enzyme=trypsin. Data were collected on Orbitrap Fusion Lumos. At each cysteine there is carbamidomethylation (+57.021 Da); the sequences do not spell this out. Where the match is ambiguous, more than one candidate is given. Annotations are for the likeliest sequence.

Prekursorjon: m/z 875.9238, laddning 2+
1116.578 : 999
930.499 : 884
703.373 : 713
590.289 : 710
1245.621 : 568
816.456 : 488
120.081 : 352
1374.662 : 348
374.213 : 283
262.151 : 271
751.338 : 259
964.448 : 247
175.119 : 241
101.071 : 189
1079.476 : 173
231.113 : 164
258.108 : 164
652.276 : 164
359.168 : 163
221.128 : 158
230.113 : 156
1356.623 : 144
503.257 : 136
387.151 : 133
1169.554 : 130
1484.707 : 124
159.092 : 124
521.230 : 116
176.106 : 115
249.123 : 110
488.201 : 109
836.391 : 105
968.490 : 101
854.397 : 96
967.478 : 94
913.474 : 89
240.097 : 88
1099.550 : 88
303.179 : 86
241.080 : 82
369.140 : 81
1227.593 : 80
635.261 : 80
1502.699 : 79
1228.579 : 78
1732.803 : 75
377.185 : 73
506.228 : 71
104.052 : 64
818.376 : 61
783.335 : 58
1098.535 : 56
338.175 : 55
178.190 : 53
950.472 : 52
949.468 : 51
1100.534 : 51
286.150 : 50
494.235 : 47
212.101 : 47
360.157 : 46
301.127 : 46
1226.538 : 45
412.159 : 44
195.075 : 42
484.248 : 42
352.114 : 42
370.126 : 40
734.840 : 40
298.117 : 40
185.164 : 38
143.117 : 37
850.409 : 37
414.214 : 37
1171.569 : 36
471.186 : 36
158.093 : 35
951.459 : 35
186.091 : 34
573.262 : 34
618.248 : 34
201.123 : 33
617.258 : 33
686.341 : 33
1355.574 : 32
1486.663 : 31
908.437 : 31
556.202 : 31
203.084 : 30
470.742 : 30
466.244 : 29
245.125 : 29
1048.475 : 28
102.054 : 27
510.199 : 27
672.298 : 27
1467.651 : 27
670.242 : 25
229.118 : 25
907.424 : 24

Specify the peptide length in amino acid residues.
14 residues in total.

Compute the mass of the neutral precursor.
With 1.00728 as the proton mass, (m/z − 1.00728) × 2 = 1749.833 Da.

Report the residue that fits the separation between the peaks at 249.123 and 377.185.
A residue mass of 128.059, that of glutamine (Q), matches the observed gap of 128.062.

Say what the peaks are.
175.119 -> y1 +R, 303.179 -> y2 +Q, 374.213 -> y3 +A, 503.257 -> y4 +E, 590.289 -> y5 +S, 703.373 -> y6 +L, 816.456 -> y7 +L, 930.499 -> y8 +N, 1116.578 -> y9 +W, 1245.621 -> y10 +E, 1374.662 -> y11 +E, 249.123 -> b2 +FT, 377.185 -> b3 +Q, 506.228 -> b4 +E, 635.261 -> b5 +E, 1048.475 -> b8 +WNL, 158.093 -> y1-NH3, 286.150 -> y2-NH3, 573.262 -> y5-NH3, 686.341 -> y6-NH3, 913.474 -> y8-NH3, 1099.550 -> y9-NH3, 1484.707 -> y12-H2O, 231.113 -> b2-H2O, 359.168 -> b3-H2O, 360.157 -> b3-NH3, 617.258 -> b5-H2O, 221.128 -> a2, 201.123 -> internal LS, 212.101 -> internal TQ-H2O, 230.113 -> internal TQ, 240.097 -> internal QE-H2O, 258.108 -> internal QE, 301.127 -> internal WN, 369.140 -> internal QEE-H2O, 387.151 -> internal QEE, 414.214 -> internal WNL, 488.201 -> internal TQEE, 101.071 -> immonium Q, 102.054 -> immonium E, 120.081 -> immonium F, 159.092 -> immonium W

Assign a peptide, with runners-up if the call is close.
- FTQEEWNLLSEAQR, 99%

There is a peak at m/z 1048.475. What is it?
The annotation at m/z 1048.475 is b8, which stands for the first 8 residues (FTQEEWNL), charge 1+.